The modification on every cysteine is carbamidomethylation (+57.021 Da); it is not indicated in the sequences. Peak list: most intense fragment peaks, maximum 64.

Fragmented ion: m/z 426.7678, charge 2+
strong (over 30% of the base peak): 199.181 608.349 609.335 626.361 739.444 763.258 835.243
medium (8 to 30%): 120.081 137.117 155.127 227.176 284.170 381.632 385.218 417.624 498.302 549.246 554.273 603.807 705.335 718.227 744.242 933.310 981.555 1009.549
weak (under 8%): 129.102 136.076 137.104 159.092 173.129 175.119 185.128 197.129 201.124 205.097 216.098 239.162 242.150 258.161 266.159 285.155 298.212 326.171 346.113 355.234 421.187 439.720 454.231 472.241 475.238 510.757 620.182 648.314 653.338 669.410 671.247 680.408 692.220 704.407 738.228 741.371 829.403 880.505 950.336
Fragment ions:
626.36 → y(5)
199.18 → a(2)
739.44 → y(6)
609.34 → y(5)-NH3
608.35 → y(5)-H2O
498.30 → y(4)
385.22 → y(3)
227.18 → b(2)
155.13 → y(1)
137.12 → y(1)-H2O
284.17 → y(2)
266.16 → y(2)-H2O
242.15 → internal LQ
355.23 → b(3)
472.24 → internal QLTE
Candidate peptides:
#1 LLQLTEK(+8)	0.98
Mods: a heavy SILAC label on K7 | Formula: C32[13C]6H69N7[15N]2O12 | Share of listed intensity explained: 51% | Cleavages seen: 6 of 6 | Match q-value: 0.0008 | Observed mass: 851.521 Da

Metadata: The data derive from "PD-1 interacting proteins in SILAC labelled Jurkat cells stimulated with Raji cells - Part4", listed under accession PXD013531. Sample: Homo sapiens. The proteins had been digested by trypsin. Instrument used: Orbitrap Fusion Lumos. Fragments with a clear isotope pattern were recalculated as singly charged ions.